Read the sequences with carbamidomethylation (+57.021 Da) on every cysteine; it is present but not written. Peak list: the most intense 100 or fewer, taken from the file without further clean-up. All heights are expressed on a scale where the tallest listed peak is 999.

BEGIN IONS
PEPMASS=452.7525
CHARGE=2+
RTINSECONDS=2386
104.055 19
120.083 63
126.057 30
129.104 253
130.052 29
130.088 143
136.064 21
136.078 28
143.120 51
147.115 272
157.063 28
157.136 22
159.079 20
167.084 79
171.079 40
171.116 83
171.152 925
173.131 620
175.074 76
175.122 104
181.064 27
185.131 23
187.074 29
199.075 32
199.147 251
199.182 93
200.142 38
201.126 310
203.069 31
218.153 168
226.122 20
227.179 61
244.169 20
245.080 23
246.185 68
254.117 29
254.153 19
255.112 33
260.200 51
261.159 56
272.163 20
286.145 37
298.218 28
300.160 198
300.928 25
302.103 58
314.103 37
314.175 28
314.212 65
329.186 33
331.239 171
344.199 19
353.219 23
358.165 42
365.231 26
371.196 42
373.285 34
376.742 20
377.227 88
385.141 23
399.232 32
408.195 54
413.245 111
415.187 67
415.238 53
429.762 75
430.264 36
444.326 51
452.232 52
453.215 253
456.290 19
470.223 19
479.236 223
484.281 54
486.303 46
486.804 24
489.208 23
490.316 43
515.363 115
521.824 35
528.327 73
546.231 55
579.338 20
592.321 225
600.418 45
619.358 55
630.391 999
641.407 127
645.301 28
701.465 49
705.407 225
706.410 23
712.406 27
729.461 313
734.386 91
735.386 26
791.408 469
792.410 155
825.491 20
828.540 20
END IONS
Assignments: 791.408: y7; 147.115: y1; 129.104: y1-18; 792.410: y7 13C; 130.088: y1-17; 734.386: y6; 377.227: y3; 171.116: b2; 246.185: y2; 415.187: b4; 619.358: y5; 143.120: a2; 490.316: y4; 286.145: b3; 735.386: y6 13C; 104.055: imm. M
Sequence: IGDEIMVK
Match probability: 99%
PTMs: none | Molecular formula: C39H69N9O13S | Matched intensity: 20% | Bond coverage: 7 of 7 | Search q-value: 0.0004 | Taxon: Brochothrix thermosphacta

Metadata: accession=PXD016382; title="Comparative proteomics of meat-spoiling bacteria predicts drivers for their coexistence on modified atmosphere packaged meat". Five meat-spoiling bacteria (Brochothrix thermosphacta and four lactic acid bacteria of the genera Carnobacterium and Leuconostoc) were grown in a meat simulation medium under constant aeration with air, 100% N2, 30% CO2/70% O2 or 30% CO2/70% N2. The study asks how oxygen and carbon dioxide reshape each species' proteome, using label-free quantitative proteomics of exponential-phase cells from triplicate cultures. Conditions of this sample: material: bacterial cells; medium: meat simulation medium; time: exponential growth phase. The proteins had been digested by trypsin. Spectra from Q Exactive HF-X, fragmentation method HCD.